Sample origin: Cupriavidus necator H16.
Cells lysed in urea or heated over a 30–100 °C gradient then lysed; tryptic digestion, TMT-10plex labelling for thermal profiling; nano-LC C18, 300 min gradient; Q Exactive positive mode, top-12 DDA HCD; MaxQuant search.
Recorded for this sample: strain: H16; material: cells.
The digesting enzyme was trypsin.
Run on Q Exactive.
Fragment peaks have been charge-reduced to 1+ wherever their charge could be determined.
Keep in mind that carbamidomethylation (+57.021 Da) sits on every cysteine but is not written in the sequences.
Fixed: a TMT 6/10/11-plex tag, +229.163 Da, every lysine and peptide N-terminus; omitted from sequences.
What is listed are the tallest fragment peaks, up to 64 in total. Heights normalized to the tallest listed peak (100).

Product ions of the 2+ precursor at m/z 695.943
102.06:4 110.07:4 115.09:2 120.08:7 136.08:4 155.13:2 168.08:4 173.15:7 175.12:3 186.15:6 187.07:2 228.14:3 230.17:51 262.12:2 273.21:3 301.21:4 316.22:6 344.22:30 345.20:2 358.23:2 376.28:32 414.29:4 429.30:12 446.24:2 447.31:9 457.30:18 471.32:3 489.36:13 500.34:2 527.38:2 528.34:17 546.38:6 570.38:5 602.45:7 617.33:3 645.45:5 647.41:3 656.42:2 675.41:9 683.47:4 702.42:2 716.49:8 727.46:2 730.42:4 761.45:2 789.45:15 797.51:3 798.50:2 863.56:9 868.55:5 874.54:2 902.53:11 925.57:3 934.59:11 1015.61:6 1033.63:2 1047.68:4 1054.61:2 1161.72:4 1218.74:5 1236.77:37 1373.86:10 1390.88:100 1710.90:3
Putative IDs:
  NIAFNLLK | high
Modifications: only the fixed ones | Elemental formula: C60[13C]8H113N13[15N]2O15 | Share of listed intensity explained: 68% | Backbone bonds with an ion: 7 of 7 | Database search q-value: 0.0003 | Species: Cupriavidus necator | Neutral mass: 1389.871 Da | Residues whose order the peaks leave open: none
Identified fragments: 376.28 is y1, 489.36 is y2, 602.45 is y3, 716.49 is y4, 863.56 is y5, 934.59 is y6, 1047.68 is y7, 344.22 is b1, 457.30 is b2, 528.34 is b3, 675.41 is b4, 789.45 is b5, 902.53 is b6, 1015.61 is b7, 316.22 is a1, 429.30 is a2, 500.34 is a3, 647.41 is a4, 761.45 is a5, 874.54 is a6, 1390.88 is p, 446.24 is int(IAFN), 120.08 is Imm-F, 230.17 is whole tag